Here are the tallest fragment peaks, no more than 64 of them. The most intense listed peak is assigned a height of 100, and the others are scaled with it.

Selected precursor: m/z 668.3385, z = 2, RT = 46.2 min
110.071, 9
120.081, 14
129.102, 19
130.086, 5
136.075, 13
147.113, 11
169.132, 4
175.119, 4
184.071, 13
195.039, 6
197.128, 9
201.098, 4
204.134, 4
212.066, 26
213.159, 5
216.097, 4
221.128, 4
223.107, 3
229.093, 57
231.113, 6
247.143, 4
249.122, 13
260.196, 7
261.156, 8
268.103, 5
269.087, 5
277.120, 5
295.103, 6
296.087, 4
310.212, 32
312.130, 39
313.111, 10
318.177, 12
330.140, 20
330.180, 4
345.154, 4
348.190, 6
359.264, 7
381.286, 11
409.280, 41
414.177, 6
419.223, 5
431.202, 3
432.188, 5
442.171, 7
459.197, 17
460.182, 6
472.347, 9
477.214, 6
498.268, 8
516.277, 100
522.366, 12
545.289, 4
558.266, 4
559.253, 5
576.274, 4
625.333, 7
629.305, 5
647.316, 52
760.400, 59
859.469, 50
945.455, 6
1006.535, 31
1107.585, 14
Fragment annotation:
147.11	y1
204.13	y2
261.16	y3
318.18	y4
419.22	y5
516.28	y6
647.32	y7
760.40	y8
859.47	y9
1006.54	y10
1107.59	y11
229.09	b2
330.14	b3
576.27	b5
129.10	y1-H2O
130.09	y1-NH3
498.27	y6-H2O
629.31	y7-H2O
545.29	y11-H2O²⁺
212.07	b2-NH3
312.13	b3-H2O
313.11	b3-NH3
459.20	b4-H2O
460.18	b4-NH3
558.27	b5-H2O
559.25	b5-NH3
201.10	a2
213.16	internal VI
216.10	internal NT
221.13	internal TF-CO
231.11	internal TF-H2O
247.14	internal FV
249.12	internal TF
330.18	internal TFV-H2O
348.19	internal TFV
120.08	immonium F
Leading candidate: NNTFVIMPTGGGK, probability 0.99
Modified residues: none
Chemical formula: C58H94N16O18S
Calculated monoisotopic mass: 1334.6653 Da
Bond coverage: 11 of 12
Cleavage: one end was not made by the enzyme
Order not fixed by the main ion series: none

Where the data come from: The sample originates from Maribacter sp. MAR_2009_72. Sample conditions: strain: MAR_2009_72 (DSM 29384); material: cells; medium: HaHa_100V with 0.3 g/L casamino acids; treatment: galactose; dose: 2 g/L; time: harvest at OD600 0.25. For digestion, trypsin was used. Spectra were recorded on Q Exactive HF using HCD fragmentation.